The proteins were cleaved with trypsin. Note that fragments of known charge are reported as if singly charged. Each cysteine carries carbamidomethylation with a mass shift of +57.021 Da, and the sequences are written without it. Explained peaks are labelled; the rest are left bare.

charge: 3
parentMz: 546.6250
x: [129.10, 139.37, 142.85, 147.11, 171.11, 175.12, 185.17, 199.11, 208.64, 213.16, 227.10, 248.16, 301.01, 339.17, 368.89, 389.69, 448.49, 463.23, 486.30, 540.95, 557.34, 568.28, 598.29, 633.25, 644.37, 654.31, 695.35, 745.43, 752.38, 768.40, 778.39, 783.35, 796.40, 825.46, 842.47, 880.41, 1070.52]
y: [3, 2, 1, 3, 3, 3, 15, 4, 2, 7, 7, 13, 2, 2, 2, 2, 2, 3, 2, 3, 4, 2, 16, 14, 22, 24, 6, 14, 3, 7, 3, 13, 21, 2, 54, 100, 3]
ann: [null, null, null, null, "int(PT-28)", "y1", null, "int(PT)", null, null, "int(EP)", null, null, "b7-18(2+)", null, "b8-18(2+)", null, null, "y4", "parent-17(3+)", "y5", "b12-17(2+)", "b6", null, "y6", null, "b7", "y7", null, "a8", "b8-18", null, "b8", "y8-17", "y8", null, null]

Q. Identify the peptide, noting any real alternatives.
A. {"GAREPSPTPTSATPLR": 0.99}

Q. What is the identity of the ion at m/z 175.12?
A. Assignment for m/z 175.12: y1, i.e. the last residue (R), charge 1+.

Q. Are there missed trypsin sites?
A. 1, on the C-terminal side of R3.